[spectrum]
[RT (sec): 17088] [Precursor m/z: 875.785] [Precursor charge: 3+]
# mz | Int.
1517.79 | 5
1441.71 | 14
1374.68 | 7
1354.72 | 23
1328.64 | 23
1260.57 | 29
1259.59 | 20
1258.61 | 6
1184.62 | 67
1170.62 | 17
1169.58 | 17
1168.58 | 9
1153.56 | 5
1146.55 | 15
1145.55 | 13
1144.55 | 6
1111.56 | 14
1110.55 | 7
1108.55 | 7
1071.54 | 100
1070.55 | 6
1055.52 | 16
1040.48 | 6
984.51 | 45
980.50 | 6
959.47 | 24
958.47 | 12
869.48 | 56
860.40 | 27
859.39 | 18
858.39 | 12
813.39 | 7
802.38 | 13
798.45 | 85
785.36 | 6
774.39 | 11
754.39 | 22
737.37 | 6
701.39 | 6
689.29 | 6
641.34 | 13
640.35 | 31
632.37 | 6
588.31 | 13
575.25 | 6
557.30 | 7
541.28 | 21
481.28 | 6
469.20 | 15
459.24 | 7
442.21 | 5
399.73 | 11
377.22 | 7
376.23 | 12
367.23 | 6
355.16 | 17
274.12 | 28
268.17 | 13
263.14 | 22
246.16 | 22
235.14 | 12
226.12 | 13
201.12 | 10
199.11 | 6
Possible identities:
  IC[Carbamidomethyl]PAVVNPEQYGIISDAPINEVAR (very high)
Mods: carbamidomethylation on C2
Formula: C115H185N31O37S
Matched intensity: 60%
Protein: GTPase-activating protein and VPS9 domain-containing protein 1 (GAPVD1, Q14C86)
Residues: 315-338
Species: Homo sapiens
Observed mass: 2624.333 Da
Order not fixed by the main ion series: I1-C2, P3-A4, P8-E9, N20-V22, A23-R24
Peak annotations: 246.16 = y2, 588.31 = y5, 701.39 = y6, 798.45 = y7, 399.73 = y7++, 869.48 = y8, 984.51 = y9, 1071.54 = y10, 1184.62 = y11, 1354.72 = y13, 1517.79 = y14, 274.12 = b2, 442.21 = b4, 541.28 = b5, 640.35 = b6, 754.39 = b7, 980.50 = b9, 1108.55 = b10, 1328.64 = b12, 1441.71 = b13, 737.37 = b7-NH3, 201.12 = internal IS, 268.17 = internal PAV, 355.16 = internal PEQ, 367.23 = internal PAVV, 469.20 = internal NPEQ, 575.25 = internal PEQYG

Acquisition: Sample organism: Homo sapiens. Conditions of this sample: material: cell lysate tryptic digest; method: 1D RP UHPLC-MS/MS, 480 min gradient. MS2 fragmentation method: HCD.